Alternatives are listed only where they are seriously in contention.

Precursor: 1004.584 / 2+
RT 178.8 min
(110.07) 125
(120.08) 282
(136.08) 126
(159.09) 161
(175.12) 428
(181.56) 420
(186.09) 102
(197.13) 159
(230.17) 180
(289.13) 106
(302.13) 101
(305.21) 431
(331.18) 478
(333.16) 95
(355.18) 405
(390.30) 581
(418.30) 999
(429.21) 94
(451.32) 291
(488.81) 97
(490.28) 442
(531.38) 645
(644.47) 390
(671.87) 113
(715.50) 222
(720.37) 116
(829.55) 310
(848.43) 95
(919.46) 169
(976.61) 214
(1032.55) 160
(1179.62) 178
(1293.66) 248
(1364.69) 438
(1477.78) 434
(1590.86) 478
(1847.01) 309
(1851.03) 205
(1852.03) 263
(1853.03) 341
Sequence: [TMTpro]-ILLANFLAQTEALMR
Probability: 0.99
Mods: a TMTpro tag on the N-terminus; Chemical formula: C85[13C]7H155N21[15N]2O24S; Matched intensity: 67%; Bond coverage: 11 of 14; Protein: Glucose-6-phosphate isomerase (GPI, P06744); Residues: 424-438; Species: Homo sapiens
Peak annotations: 120.08 immonium F; 175.12 y1; 186.09 int AN; 289.13 y2-17; 302.13 int TEA; 305.21 intact tag; 333.16 int ANF; 390.30 a1; 418.30 b1; 490.28 y4; 531.38 b2; 644.47 b3; 715.50 b4; 720.37 y6; 829.55 b5; 848.43 y7; 919.46 y8; 976.61 b6; 1032.55 y9; 1179.62 y10; 1293.66 y11; 1364.69 y12; 1477.78 y13; 1590.86 y14

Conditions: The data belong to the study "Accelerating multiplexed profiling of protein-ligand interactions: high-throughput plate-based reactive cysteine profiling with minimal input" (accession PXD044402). This sample is of Homo sapiens origin. Proteins were subjected to digestion with trypsin. Acquisition: HCD on Orbitrap Eclipse.